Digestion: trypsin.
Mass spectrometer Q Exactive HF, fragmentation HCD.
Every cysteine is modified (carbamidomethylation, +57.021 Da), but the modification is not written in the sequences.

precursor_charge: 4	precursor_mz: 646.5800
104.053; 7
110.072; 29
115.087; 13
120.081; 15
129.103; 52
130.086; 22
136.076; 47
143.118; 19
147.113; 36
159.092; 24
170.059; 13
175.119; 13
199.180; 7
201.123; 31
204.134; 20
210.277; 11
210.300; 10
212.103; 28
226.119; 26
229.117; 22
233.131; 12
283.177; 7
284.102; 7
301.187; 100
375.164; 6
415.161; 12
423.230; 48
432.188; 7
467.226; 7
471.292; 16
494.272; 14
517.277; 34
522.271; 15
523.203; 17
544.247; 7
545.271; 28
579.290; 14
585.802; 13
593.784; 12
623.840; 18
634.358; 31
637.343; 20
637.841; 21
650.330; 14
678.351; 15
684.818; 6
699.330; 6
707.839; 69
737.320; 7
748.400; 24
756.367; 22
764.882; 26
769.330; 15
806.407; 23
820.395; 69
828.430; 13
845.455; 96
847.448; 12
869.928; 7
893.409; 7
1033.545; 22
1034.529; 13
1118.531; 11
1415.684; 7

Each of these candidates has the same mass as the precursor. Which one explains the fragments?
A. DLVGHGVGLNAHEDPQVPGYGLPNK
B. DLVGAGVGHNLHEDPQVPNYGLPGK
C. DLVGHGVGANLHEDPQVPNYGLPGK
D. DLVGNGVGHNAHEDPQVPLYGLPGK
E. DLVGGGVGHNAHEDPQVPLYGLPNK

The answer is C.

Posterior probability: 0.99
Interpreted peaks:
| m/z | ion |
|---|---|
| 301.187 | y3 |
| 845.455 | y8 |
| 707.839 | b14++ |
| 820.395 | b16++ |
| 129.103 | y1-H2O |
| 423.230 | y8++ |
| 136.076 | immonium Y |
| 147.113 | y1 |
| 517.277 | b11++ |
| 634.358 | y6 |
| 201.123 | a2 |
| 110.072 | immonium H |
| 545.271 | internal PNYGL |
| 212.103 | internal PN |
| 226.119 | internal PQ |
| 748.400 | y7 |
| 806.407 | b9 |
| 756.367 | b15++ |
| 130.086 | y1-NH3 |
| 229.117 | b2 |
| 1033.545 | b11 |
| 204.134 | y2 |
| 471.292 | y5 |
| 678.351 | b7 |
| 522.271 | b5 |
| 650.330 | b13++ |
| 494.272 | a5 |
| 579.290 | b6 |
| 828.430 | y8-NH3 |
| 585.802 | b12++ |
| 432.188 | internal PNYG |
| 869.928 | b17++ |
| 283.177 | y3-H2O |
| 375.164 | internal PNY |
| 699.330 | b14-NH3++ |